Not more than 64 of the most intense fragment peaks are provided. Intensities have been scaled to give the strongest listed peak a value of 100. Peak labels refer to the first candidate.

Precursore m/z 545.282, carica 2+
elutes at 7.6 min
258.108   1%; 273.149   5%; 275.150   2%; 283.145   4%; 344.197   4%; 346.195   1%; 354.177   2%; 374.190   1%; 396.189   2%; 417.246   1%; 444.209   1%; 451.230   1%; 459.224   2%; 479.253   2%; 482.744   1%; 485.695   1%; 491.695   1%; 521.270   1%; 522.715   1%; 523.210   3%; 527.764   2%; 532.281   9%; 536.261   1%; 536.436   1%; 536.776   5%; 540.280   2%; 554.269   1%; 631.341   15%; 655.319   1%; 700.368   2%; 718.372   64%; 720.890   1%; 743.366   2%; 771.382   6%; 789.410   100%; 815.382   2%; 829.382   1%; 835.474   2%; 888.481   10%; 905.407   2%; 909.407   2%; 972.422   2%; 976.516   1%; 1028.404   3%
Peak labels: 417.246 (y4), 631.341 (y6 +VD), 718.372 (y7 +S), 789.410 (y8 +A), 888.481 (y9 +V), 459.224 (b6), 815.382 (b10), 700.368 (y7-H2O), 479.253 (y10-H2O(2+)), 283.145 (b4-H2O), 354.177 (b5-H2O), 540.280 (b7-H2O), 258.108 (int. DAA)
Potential peptides:
1. GGSVASVDAAQK (0.99)
Modified residues: none; Backbone bonds with an ion: 6 of 11; Residues whose order the peaks leave open: G1-S3, V7-D8, Q11-K12

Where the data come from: Taxon: Phytophthora nicotianae. Sample details: material: zoospore cell body membrane fraction; time: zoospore stage; medium: V8 liquid medium, then 2% water agar for 7 days, zoospores released in water; extract: membrane-enriched (Mem-PER), SDS-PAGE gel band in-gel tryptic digest. Proteolysis: trypsin. Which instrument? timsTOF Pro.